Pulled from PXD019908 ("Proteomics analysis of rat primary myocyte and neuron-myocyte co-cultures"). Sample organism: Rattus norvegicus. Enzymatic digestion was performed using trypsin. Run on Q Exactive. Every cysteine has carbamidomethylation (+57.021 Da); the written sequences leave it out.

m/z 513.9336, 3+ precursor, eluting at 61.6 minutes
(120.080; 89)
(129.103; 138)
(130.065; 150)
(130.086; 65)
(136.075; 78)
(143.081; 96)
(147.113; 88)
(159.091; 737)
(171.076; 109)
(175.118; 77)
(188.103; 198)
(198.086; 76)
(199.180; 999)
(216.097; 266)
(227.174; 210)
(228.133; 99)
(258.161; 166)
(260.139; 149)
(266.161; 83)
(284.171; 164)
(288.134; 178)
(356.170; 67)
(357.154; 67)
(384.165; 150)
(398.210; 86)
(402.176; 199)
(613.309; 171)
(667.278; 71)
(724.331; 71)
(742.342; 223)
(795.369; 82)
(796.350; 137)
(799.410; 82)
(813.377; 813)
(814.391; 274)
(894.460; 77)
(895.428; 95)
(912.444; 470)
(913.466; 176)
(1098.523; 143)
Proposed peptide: LINTWVAENTNHK
Probability correct: 0.99
Modified residues: none
Formula: C68H106N20O21
Explained intensity: 79%
Protein's organism: Rattus norvegicus
Observed mass: 1538.779 Da
Fragment matches:
(120.080; 89) [unassigned]
(129.103; 138) [y1-H2O]
(130.065; 150) [unassigned]
(130.086; 65) [y1-NH3]
(136.075; 78) [unassigned]
(143.081; 96) [unassigned]
(147.113; 88) [y1]
(159.091; 737) [imm W]
(171.076; 109) [unassigned]
(175.118; 77) [unassigned]
(188.103; 198) [internal-NT-CO]
(198.086; 76) [internal-NT-H2O]
(199.180; 999) [a2]
(216.097; 266) [internal-NT]
(227.174; 210) [b2]
(228.133; 99) [internal-IN]
(258.161; 166) [unassigned]
(260.139; 149) [internal-TW-CO]
(266.161; 83) [y2-H2O]
(284.171; 164) [y2]
(288.134; 178) [internal-TW]
(356.170; 67) [unassigned]
(357.154; 67) [unassigned]
(384.165; 150) [internal-NTW-H2O]
(398.210; 86) [y3]
(402.176; 199) [internal-NTW]
(613.309; 171) [y5]
(667.278; 71) [unassigned]
(724.331; 71) [y6-H2O]
(742.342; 223) [y6]
(795.369; 82) [y7-H2O]
(796.350; 137) [y7-NH3]
(799.410; 82) [unassigned]
(813.377; 813) [y7]
(814.391; 274) [unassigned]
(894.460; 77) [unassigned]
(895.428; 95) [y8-NH3]
(912.444; 470) [y8]
(913.466; 176) [unassigned]
(1098.523; 143) [y9]